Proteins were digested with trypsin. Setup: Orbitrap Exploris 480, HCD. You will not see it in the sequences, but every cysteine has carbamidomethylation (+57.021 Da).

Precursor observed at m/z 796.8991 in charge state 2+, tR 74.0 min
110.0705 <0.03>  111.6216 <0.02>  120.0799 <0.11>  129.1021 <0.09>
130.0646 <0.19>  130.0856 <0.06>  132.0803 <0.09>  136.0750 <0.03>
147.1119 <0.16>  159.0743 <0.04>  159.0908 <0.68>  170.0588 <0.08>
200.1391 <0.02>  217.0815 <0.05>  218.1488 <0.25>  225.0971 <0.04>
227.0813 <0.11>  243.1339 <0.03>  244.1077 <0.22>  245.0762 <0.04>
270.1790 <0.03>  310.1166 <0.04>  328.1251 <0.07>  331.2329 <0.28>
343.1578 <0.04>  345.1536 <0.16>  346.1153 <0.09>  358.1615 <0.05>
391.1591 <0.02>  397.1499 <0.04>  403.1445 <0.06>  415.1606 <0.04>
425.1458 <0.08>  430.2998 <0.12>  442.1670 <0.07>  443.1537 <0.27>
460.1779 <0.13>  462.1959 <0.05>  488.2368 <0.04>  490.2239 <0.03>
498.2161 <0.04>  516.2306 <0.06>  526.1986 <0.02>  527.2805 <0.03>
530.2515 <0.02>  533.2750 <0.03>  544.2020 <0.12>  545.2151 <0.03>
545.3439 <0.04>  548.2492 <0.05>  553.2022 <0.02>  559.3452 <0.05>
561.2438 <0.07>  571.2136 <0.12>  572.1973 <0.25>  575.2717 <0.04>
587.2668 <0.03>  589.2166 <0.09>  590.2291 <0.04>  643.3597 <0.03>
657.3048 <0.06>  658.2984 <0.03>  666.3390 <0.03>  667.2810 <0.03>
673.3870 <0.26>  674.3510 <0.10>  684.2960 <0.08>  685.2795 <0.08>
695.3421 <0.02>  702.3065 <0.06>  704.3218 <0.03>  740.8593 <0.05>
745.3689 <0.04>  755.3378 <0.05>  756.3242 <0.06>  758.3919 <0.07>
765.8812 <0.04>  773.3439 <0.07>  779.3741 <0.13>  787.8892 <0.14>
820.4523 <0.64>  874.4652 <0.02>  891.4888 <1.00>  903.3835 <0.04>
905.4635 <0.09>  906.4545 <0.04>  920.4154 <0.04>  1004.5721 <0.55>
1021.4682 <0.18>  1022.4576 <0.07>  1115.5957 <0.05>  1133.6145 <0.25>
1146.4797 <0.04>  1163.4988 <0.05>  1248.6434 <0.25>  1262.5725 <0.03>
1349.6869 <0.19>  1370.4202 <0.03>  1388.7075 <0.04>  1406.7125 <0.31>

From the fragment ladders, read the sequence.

The neutral mass is 1591.784 Da for the 2+ precursor at m/z 796.8991.

Stepping through the y ions from the C-terminus, beginning from water plus a proton (19.018):
y1 147.1119: +128.0941 = K
y2 218.1488: +71.0369 = A
y3 331.2329: +113.0841 = L/I
y4 430.2998: +99.0669 = V
y5 559.3452: +129.0454 = E
y6 673.3870: +114.0418 = N
y7 820.4523: +147.0653 = F
y8 891.4888: +71.0365 = A
y9 1004.5721: +113.0833 = L/I
y10 1133.6145: +129.0424 = E
y11 1248.6434: +115.0289 = D
y12 1349.6869: +101.0435 = T
y13 1406.7125: +57.0256 = G
MH+ - last y ion: 186.08 = W

For the b series, read from the N-terminus and start from a proton (1.007):
b2 244.1077: +243.1004 = a mass that would fit D + Q, or E + N, or G + W
b3 345.1536: +101.0459 = T
b4 460.1779: +115.0243 = D
b5 589.2166: +129.0387 = E
b6 702.3065: +113.0899 = L/I
b7 773.3439: +71.0374 = A
b8 920.4154: +147.0715 = F
b10 1163.4988: +243.0834 = a mass that would fit D + Q, or E + N, or G + W
b11 1262.5725: +99.0737 = V
Gap from the last b ion to MH+ - H2O: 312.21 = a mass that would fit R + R

Sequence matched: WGTDELAFNEVLAK (theoretical mass 1591.788 Da). The ladders do not distinguish L from I.

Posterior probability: 99%
What each peak is:
120.08 Imm-F
129.10 y1-H2O
130.09 y1-NH3
147.11 y1
159.07 internal GT
159.09 Imm-W
200.14 y2-H2O
217.08 internal TD
218.15 y2
243.13 internal EL
244.11 b2
245.08 internal DE
331.23 y3
343.16 internal NEV
345.15 b3
358.16 internal DEL
391.16 internal FNE
403.14 internal GTDE
430.30 y4
442.17 b4-H2O
460.18 b4
462.20 internal AFNE
490.22 internal FNEV
559.35 y5
571.21 b5-H2O
589.22 b5
666.34 y12-H2O(2+)
673.39 y6
684.30 b6-H2O
695.34 y13-NH3(2+)
702.31 b6
755.34 b7-H2O
773.34 b7
787.89 parent-H2O(2+)
820.45 y7
874.47 y8-NH3
891.49 y8
920.42 b8
1004.57 y9
1115.60 y10-H2O
1133.61 y10
1146.48 b10-NH3
1163.50 b10
1248.64 y11
1262.57 b11
1349.69 y12
1388.71 y13-H2O
1406.71 y13